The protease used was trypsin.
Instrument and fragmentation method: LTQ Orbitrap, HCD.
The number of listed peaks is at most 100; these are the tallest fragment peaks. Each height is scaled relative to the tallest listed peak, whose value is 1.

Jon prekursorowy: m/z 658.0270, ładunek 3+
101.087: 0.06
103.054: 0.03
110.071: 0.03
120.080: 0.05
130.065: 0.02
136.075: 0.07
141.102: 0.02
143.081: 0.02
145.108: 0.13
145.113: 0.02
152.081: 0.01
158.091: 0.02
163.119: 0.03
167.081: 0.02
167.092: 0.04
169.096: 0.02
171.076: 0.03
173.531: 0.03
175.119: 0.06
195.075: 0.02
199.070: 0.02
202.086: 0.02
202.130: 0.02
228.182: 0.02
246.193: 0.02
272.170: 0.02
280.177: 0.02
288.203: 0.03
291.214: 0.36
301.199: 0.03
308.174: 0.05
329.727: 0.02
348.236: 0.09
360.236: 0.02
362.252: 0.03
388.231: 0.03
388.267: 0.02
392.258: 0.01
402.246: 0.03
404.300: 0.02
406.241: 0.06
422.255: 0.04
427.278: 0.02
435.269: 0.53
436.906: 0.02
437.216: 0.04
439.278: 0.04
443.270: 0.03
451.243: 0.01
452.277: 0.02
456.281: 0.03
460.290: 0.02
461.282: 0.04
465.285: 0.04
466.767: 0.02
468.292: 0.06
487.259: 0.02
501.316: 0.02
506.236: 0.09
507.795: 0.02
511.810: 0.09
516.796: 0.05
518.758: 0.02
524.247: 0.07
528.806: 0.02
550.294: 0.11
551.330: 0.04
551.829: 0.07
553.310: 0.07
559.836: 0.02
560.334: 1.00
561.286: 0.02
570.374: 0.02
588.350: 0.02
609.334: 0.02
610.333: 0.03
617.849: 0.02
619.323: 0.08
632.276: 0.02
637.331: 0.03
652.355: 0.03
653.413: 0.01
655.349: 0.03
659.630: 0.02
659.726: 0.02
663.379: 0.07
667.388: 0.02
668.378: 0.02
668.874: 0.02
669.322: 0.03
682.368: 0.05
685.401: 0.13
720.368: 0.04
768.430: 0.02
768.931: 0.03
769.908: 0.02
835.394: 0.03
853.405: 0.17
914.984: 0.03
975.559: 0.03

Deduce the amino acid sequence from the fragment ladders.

A neutral mass of 1971.059 Da follows from the precursor at m/z 658.0270 with charge 3+.

The y series goes from the C-terminus, and its starting value is water plus a proton (19.018):
y1 291.214: +272.196 = K(+144.10)
y2 348.236: +57.022 = G
y3 435.269: +87.033 = S
y4 550.294: +115.025 = D
y5 663.379: +113.085 = L/I
Between the last y ion and the whole peptide (MH+): 1308.69 = unidentified residues

We read the b series from the N-terminus, starting from a proton (1.007):
b1 308.174: +307.167 = Y with the terminal +144.10
b2 437.216: +129.042 = E
b3 524.247: +87.031 = S
b4 637.331: +113.084 = L/I
b6 853.405: +216.074 = a gap (could be D + T, or E + S, in either order)

b 853.405 plus y 663.379 differs from the neutral mass plus two protons by 456.29 = unidentified residues

Partial sequence: [+144.1021]-YESL(216.074 Da)(456.29 Da)LDSGK[+144.1021]. Any L could be I.

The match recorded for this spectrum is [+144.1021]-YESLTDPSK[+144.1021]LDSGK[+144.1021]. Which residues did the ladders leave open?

- TD: calculated 216.075, observed 216.074
- PSK[+144.1021]: calculated 456.282, observed 456.29
The whole peptide comes to 1971.053 Da, against 1971.059 measured.

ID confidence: 0.99
Annotation: y8(2+) at 560.334, y3 at 435.269, y1 at 291.214, b6 at 853.405, intact tag at 145.108, int PSK[+144.1021]LD at 685.401, y4 at 550.294, y7(2+) at 511.810, b3-H2O at 506.236, y2 at 348.236, b4-H2O at 619.323, b3 at 524.247, y5 at 663.379, imm. Y at 136.075, y6(2+) at 468.292, b1 at 308.174, y8-H2O(2+) at 551.330, b2 at 437.216, b5-H2O at 720.368, precursor-NH3(3+) at 652.355, y12(2+) M+1 at 768.931, b4 at 637.331, b6-H2O at 835.394, b9(2+) at 655.349, y10(2+) M+1 at 668.874, int PSK[+144.1021]L at 570.374, y12(2+) at 768.430, y9-NH3(2+) at 609.334, y10(2+) at 668.378, y9(2+) at 617.849, int SK[+144.1021] at 360.236, int K[+144.1021]LD at 501.316, int SK[+144.1021]LD at 588.350, a1 at 280.177